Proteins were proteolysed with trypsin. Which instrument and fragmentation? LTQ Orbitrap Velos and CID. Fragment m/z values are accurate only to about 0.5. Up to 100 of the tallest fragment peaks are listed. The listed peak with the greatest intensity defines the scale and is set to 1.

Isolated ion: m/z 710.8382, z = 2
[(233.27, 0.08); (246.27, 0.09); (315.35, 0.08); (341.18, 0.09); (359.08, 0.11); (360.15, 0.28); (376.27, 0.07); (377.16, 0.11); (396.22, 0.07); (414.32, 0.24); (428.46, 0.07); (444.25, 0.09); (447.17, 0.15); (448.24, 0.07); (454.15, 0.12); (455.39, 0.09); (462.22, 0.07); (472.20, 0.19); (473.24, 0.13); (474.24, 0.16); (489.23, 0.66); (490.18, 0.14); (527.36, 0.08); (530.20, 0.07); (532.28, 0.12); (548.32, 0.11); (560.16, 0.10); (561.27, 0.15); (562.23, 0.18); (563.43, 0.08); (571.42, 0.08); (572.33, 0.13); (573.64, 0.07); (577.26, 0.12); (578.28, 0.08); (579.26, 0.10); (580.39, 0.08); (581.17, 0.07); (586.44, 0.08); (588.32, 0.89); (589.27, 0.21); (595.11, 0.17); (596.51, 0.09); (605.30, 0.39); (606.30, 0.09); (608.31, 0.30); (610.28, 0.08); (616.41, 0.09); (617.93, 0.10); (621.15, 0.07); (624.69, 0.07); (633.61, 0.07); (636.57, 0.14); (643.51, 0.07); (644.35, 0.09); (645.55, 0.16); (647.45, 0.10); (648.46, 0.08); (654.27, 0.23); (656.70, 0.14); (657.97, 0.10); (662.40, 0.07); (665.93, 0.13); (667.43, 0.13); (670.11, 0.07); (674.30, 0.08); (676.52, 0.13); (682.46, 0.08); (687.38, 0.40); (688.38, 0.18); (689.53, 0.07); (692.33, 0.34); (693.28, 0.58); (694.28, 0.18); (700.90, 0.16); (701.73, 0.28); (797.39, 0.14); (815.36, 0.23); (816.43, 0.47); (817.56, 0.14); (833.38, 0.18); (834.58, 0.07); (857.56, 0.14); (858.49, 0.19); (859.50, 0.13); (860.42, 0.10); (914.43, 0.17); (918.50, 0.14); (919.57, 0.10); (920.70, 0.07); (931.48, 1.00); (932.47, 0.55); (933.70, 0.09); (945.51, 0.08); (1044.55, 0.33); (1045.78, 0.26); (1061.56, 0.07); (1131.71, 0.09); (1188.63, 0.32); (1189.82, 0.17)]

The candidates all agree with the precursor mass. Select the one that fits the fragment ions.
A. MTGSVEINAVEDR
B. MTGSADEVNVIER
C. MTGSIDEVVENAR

C, which is MTGSIDEVVENAR. Compare the matched b and y ions: 12 for A, 11 for B and 17 for C.

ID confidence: confident
Explained peaks:
| m/z | ion |
|---|---|
| 246.27 | y2 |
| 360.15 | y3 |
| 489.23 | y4 |
| 588.32 | y5 |
| 687.38 | y6 |
| 816.43 | y7 |
| 931.48 | y8 |
| 1044.55 | y9 |
| 1131.71 | y10 |
| 1188.63 | y11 |
| 645.55 | y12²⁺ |
| 377.16 | b4 |
| 605.30 | b6 |
| 833.38 | b8 |
| 1061.56 | b10 |
| 571.42 | y5-NH3 |
| 359.08 | b4-H2O |
| 815.36 | b8-H2O |
| 462.22 | a5 |
| 472.20 | b5-H2O or y4-NH3 |
| 914.43 | b9-H2O or y8-NH3 |
| 701.73 | precursor-H2O²⁺ |
| 589.27 | y5+i |
| 606.30 | b6+i |
| 688.38 | y6+i |
| 817.56 | y7+i |
| 1189.82 | y11+i |